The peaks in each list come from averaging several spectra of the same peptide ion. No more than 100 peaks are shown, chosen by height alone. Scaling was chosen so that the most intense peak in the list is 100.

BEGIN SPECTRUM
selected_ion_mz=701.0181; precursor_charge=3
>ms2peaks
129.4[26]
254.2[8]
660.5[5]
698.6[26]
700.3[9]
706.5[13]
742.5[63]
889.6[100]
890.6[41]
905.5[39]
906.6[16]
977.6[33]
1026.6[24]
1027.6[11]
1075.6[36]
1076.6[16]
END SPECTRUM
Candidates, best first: {"SQLRQEFHVAAQNC(cam)WVK": "90%"}
Mods: carbamidomethylation on C14; From protein: Triosephosphate isomerase, cytosolic (P12863); Residues: 54-70; Species: Zea mays; Order not fixed by the main ion series: S1-E6, V9-A10, A11-Q12, N13-V16
Fragment matches: 889.6 b7, 742.5 b6, 890.6 b7 isotope, 905.5 y7, 1075.6 y9, 977.6 b16++, 698.6 b12++, 1026.6 b8, 906.6 y7 isotope, 1076.6 y9 isotope, 706.5 y5, 1027.6 b8 isotope

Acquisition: Species sampled: Zea mays. Fragmented using HCD. The fragment scans are low resolution (about ±0.5 m/z).